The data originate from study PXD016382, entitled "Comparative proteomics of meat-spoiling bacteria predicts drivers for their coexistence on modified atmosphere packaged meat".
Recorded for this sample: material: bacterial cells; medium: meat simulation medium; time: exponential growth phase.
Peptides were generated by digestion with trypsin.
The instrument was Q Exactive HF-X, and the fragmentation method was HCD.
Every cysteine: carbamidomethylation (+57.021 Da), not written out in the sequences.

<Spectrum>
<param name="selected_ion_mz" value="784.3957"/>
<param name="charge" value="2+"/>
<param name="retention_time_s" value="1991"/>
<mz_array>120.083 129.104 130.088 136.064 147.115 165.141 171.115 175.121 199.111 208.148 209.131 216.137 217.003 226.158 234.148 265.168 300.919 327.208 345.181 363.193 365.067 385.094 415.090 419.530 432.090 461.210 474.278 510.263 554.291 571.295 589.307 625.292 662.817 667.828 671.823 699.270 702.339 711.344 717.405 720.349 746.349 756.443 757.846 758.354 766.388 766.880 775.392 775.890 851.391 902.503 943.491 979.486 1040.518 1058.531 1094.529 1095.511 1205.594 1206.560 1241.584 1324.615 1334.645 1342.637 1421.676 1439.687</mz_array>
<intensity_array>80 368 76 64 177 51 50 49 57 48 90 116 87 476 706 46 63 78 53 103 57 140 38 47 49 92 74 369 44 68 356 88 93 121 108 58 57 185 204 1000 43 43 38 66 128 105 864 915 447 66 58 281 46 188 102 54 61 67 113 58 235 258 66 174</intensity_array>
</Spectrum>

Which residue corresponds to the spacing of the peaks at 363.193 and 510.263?
Measured gap 147.070 versus residue mass 147.068: a match to phenylalanine (F).

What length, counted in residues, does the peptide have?
13 residues in total.

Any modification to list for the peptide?
No.

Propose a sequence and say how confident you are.
KPTFDKPEDFESK [firm, 99%]

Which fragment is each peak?
120.083 immonium F
129.104 y(1)-H2O
130.088 y(1)-NH3
147.115 y(1)
171.115 int PT-CO
199.111 int PT
208.148 b(2)-H2O
209.131 b(2)-NH3
216.137 y(2)-H2O
226.158 b(2)
234.148 y(2)
327.208 b(3)
345.181 y(3)-H2O
363.193 y(3)
461.210 int PTFD
474.278 b(4)
510.263 y(4)
571.295 b(5)-H2O
589.307 b(5)
625.292 y(5)
662.817 y(11)-H2O²⁺
667.828 b(11)²⁺
671.823 y(11)²⁺
702.339 b(12)-H2O²⁺
711.344 b(12)²⁺
717.405 b(6)
720.349 y(12)²⁺
775.392 p-H2O²⁺
775.890 p-NH3²⁺
851.391 y(7)
979.486 y(8)
1040.518 b(9)-H2O
1058.531 b(9)
1205.594 b(10)
1241.584 y(10)
1324.615 y(11)-H2O
1334.645 b(11)
1342.637 y(11)
1421.676 b(12)
1439.687 y(12)

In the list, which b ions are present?
b2, b3, b4, b5, b6, b9, b10, b11 and b12.

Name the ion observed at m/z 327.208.
m/z 327.208: b(3), the first 3 residues (KPT), charge 1+.

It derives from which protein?
Putative RNA degradation protein (BTBSAS_60010, A0A1D2JZ21, Brochothrix thermosphacta), residues 102 to 114.